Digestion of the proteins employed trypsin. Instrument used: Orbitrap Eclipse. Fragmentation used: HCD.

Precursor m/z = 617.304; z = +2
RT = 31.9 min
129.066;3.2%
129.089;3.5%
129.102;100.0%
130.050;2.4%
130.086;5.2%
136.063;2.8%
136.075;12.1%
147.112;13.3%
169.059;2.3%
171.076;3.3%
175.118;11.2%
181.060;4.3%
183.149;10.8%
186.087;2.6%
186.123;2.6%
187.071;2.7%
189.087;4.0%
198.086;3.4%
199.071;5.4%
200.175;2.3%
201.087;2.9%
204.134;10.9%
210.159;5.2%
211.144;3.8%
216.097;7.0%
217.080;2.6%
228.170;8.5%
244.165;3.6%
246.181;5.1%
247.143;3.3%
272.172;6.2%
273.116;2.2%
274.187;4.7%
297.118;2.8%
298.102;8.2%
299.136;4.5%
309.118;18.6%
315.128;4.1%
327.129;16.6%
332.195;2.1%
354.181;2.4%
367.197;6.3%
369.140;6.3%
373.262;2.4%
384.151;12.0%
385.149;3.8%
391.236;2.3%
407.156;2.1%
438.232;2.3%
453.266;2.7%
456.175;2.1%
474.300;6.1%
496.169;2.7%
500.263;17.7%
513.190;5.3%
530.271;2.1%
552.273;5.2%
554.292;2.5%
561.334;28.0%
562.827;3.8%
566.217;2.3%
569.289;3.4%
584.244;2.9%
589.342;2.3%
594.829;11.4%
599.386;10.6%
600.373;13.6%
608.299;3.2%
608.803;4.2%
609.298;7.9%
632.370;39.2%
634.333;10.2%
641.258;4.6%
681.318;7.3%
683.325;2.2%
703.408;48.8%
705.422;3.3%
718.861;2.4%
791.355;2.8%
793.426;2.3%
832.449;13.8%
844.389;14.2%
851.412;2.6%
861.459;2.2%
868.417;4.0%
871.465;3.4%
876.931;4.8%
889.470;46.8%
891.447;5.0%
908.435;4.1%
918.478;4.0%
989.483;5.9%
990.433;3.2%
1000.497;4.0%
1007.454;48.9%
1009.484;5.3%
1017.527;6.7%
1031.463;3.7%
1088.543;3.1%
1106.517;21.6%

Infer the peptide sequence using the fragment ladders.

Precursor record: m/z 617.304 | charge 2+ | neutral mass 1232.593 Da.

y ions read from the C-terminal end; the starting point is water plus a proton (19.018):
y1 175.118: +156.100 = R
y2 274.187: +99.069 = V
y4 474.300: +200.113 = a gap consistent with L/I + S, or T + V
y5 561.334: +87.034 = S
y6 632.370: +71.036 = A
y7 703.408: +71.038 = A
y8 832.449: +129.041 = E
y9 889.470: +57.021 = G
y10 1017.527: +128.057 = Q
Delta (MH+ - last y): 216.07 = a gap consistent with D + T, or E + S

What the steps support is <gap 216.07>QGEAAS<gap 200.113>VR; they leave the rest open.

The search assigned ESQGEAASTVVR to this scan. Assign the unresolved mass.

ES accounts for the 216.07 gap (calc. 216.075).
TV accounts for the 200.113 gap (calc. 200.116).
Calculated mass 1232.600 Da; observed 1232.593 Da.

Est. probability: 0.99
Identified fragments: 175.118 [y1] | 189.087 [a2] | 199.071 [b2-H2O] | 217.080 [b2] | 273.116 [internal-SQG] | 274.187 [y2] | 297.118 [internal-QGE-H2O] | 315.128 [internal-QGE] | 327.129 [b3-H2O] | 384.151 [b4-H2O] | 474.300 [y4] | 500.263 [y10-H2O(2+)] | 513.190 [b5-H2O] | 561.334 [y5] | 608.299 [precursor-H2O(2+)] | 608.803 [precursor-H2O(2+) M+1] | 632.370 [y6] | 703.408 [y7] | 832.449 [y8] | 871.465 [y9-H2O] | 889.470 [y9] | 1000.497 [y10-NH3] | 1017.527 [y10]